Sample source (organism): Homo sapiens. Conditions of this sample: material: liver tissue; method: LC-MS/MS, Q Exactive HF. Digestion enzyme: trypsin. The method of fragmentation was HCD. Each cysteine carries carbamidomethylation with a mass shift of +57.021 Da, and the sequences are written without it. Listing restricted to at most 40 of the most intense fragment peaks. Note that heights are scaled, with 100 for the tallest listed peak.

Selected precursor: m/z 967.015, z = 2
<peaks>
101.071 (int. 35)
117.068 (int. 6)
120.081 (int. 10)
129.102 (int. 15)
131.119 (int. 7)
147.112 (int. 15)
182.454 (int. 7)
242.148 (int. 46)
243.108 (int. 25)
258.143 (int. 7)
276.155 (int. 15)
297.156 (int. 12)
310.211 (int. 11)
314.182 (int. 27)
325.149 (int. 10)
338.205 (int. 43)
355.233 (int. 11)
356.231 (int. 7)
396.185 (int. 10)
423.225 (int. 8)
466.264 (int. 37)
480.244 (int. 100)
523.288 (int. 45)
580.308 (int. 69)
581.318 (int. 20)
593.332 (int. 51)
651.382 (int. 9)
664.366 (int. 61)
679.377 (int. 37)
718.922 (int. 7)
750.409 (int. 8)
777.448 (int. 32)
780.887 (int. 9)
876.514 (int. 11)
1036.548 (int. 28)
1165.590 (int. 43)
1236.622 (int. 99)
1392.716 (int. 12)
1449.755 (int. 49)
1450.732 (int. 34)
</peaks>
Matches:
1. QLIQGGVAECVLALGFEK isolated at M+1: high
Organism: Homo sapiens | Measured neutral mass: 1932.015 Da (M+1 peak) | Residues whose order the peaks leave open: Q1-L2, Q4-G5, G6-V7
Interpreted peaks: 480.244 = y4, 1236.622 = y11, 580.308 = b6-NH3, 664.366 = y6, 593.332 = y5, 242.148 = b2, 523.288 = b5-NH3, 338.205 = b3-NH3, 1165.590 = y10, 679.377 = b7-NH3, 466.264 = b4-NH3, 101.071 = a1, 777.448 = y7, 1036.548 = y9, 243.108 = internal QGG, 276.155 = y2, 147.112 = y1, 129.102 = y1-H2O, 1392.716 = y13, 355.233 = b3, 876.514 = y8, 120.081 = imm(F), 780.887 = y15-NH3++, 423.225 = y3, 750.409 = b8-NH3, 258.143 = y2-H2O